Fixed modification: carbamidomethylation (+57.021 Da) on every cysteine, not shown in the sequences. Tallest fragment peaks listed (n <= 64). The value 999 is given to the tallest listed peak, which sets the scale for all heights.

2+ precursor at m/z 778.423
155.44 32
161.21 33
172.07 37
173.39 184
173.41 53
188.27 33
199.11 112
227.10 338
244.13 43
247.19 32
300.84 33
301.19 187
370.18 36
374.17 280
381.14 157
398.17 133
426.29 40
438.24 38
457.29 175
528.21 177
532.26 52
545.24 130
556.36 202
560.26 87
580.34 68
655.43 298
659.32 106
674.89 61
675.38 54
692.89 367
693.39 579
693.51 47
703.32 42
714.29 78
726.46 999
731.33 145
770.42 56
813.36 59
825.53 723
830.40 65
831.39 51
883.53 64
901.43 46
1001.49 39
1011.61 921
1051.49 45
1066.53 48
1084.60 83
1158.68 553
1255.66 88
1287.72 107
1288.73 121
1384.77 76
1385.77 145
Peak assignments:
301.19 y(3)
457.29 y(4)
556.36 y(5)
655.43 y(6)
726.46 y(7)
825.53 y(8)
1011.61 y(9)
1158.68 y(10)
1287.72 y(11)
1384.77 y(12)
692.89 y(12)²⁺
172.07 b(2)
398.17 b(4)
545.24 b(5)
731.33 b(6)
901.43 b(8)
1255.66 b(11)
381.14 b(4)-NH3
528.21 b(5)-NH3
714.29 b(6)-NH3
813.36 b(7)-NH3
703.32 a(6)
199.11 internal PE-CO
227.10 internal PE
374.17 internal PEF
560.26 internal PEFW
659.32 internal PEFWV
693.39 y(12)²⁺ isotope
1288.73 y(11) isotope
Likeliest peptide: GNPEFWVAVVRPGK 99%
Mods: none | Monoisotopic mass: 1554.8307 Da | Matched intensity: 84% | Bond coverage: 10 of 13 | Organism: Ferrimicrobium acidiphilum | Observed mass: 1554.831 Da

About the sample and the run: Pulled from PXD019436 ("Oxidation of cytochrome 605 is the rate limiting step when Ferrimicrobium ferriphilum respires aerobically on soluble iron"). Sample species: Ferrimicrobium acidiphilum DSM 19497. Sample details: run type: fraction series; strain: DSM 19497; material: cells; fraction: basic reverse phase fraction 02. Protein digestion was performed with trypsin. Precursors were fragmented using HCD; instrument: Orbitrap Fusion.